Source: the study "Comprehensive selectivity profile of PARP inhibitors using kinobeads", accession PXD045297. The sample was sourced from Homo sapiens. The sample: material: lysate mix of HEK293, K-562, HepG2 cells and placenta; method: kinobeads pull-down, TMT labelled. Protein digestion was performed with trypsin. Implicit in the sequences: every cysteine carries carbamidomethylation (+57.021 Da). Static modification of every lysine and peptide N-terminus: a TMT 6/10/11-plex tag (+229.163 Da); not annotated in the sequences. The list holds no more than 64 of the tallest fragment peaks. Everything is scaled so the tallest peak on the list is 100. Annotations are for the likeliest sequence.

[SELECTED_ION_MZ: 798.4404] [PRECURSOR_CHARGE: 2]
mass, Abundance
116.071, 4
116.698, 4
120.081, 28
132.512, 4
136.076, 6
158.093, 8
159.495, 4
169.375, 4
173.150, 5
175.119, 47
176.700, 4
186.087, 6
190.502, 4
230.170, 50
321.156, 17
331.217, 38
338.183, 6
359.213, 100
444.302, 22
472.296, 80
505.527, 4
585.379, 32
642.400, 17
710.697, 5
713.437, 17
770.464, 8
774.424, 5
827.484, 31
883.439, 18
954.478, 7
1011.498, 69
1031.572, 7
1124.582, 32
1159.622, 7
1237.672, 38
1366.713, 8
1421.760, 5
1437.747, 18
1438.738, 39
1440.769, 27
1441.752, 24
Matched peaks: 175.119 (y1), 338.183 (y2), 883.439 (y8), 954.478 (y9), 1011.498 (y10), 1124.582 (y11), 1237.672 (y12), 359.213 (b1), 472.296 (b2), 585.379 (b3), 642.400 (b4), 713.437 (b5), 770.464 (b6), 827.484 (b7), 1031.572 (b9), 1159.622 (b10), 1421.760 (b12), 158.093 (y1-17), 321.156 (y2-17), 331.217 (a1), 444.302 (a2), 186.087 (int GQ), 120.081 (immonium F), 136.076 (immonium Y), 230.170 (intact tag)
Match: ELIGAGGFGQVYR
Confidence in the match: secure, 99%
Calculated mass: 1594.8670 Da
Mass error: -0.5 ppm
Share of listed intensity explained: 81%
Protein: Mitogen-activated protein kinase kinase kinase 21 (MAP3K21, Q5TCX8)
Neutral mass: 1594.866 Da